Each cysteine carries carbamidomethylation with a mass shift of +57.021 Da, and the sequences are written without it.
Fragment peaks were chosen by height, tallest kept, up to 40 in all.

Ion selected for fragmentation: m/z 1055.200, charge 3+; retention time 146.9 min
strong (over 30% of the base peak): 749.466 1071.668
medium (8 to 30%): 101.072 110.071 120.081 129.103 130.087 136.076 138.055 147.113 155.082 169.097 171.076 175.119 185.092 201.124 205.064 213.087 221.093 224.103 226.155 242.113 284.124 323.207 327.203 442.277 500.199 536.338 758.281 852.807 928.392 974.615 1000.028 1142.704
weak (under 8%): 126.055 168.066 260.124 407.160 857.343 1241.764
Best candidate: TTGM[Oxidation]SQSTELLPDATDEEVAPPKPPLPGIR (90%)
Mods: oxidation on M4 | Molecular formula: C136H223N35O49S | Monoisotopic mass: 3162.5755 Da | Protein: Rap guanine nucleotide exchange factor 1 (RAPGEF1, Q13905) | Protein positions: 247-276 | Species: Homo sapiens | Neutral mass: 3162.578 Da | Order not fixed by the main ion series: T1-G3, S5-L11, P12-E18, P22-K23, P24-L26, P27-I29
Marked peaks: 175.119 y1; 442.277 y4; 749.466 y7; 974.615 y9; 1071.668 y10; 536.338 y10 2+; 1142.704 y11; 1241.764 y12; 1000.028 y19 2+; 260.124 b3; 407.160 b4; 185.092 b2-H2O; 242.113 b3-H2O; 155.082 internal PG; 169.097 internal AP; 205.064 internal GM[Oxidation]; 213.087 internal PD; 226.155 internal PK; 284.124 internal PDA; 323.207 internal PPK; 500.199 internal PDATD; 101.072 immonium Q

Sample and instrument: Sample source (organism): Homo sapiens. Sample conditions: material: peripheral blood mononuclear cells; treatment: untreated control; extract: cytoplasmic proteins; method: LC-MS/MS, Q Exactive. The digesting enzyme was trypsin. The method of fragmentation was HCD.